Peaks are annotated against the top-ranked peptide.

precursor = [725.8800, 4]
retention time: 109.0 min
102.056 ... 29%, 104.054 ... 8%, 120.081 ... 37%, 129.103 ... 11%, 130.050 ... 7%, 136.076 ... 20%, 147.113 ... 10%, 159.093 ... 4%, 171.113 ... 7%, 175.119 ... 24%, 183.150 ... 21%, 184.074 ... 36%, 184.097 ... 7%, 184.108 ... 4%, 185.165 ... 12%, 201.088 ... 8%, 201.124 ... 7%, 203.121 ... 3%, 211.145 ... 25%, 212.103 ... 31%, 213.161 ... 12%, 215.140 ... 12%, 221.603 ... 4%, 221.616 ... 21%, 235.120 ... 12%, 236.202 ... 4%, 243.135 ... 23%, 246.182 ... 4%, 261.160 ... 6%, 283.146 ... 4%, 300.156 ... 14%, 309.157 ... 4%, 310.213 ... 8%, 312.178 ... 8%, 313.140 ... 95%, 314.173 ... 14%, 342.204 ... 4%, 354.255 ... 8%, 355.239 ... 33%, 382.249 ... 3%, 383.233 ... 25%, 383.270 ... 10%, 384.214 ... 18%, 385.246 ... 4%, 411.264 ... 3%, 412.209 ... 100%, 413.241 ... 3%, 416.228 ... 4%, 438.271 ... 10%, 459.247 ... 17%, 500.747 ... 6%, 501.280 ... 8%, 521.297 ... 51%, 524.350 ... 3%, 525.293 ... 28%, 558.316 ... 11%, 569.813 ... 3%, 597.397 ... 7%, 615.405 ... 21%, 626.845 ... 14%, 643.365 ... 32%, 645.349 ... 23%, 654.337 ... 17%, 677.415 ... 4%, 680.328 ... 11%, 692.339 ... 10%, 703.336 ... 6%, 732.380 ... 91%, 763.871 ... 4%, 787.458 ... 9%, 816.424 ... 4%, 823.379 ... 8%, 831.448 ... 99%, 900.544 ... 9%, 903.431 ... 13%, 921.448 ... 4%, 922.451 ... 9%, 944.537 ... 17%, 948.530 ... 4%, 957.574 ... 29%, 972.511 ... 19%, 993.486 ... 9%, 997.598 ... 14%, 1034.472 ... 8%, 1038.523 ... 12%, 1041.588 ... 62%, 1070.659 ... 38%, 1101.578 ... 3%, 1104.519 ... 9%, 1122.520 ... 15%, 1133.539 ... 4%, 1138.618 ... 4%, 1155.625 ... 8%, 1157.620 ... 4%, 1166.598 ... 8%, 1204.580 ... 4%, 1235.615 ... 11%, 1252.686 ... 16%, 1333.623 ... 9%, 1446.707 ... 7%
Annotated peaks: y1 (175.119), y2 (312.178), y3 (459.247), y4 (558.316), y5 (645.349), y6 (732.380), y7 (831.448), y7(2+) (416.228), y8 (944.537), y9 (1041.588), y9(2+) (521.297), y10 (1155.625), y11 (1252.686), y11(2+) (626.845), y18(2+) (1038.523), b3 (314.173), b4 (413.241), y3-17(2+) (221.616), a4 (385.246), int. AEV (300.156), int. PNP (309.157), int. PLV (310.213), int. EVL (342.204), imm. E (102.056), imm. M (104.054), imm. F (120.081)
Interpretation: LAEVLEAVMPHLDQ[Deamidated]TPNPLVSSVFHR
Certainty: 0.95
Next best: none
Calculated mass: 2899.4902 Da; Precursor error: +0.2 ppm; Protein match: Ubiquitin conjugation factor E4 A (UBE4A, Q14139); Protein positions: 680-705; Neutral mass: 2899.491 Da; Order not shown by the fragments: L1-E3, L5-V8, M9-T15

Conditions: The sample was sourced from Homo sapiens. Experimental condition: material: bladder tissue; method: LC-MS/MS, Q Exactive HF. Digested with trypsin. Note that fragmentation was by HCD.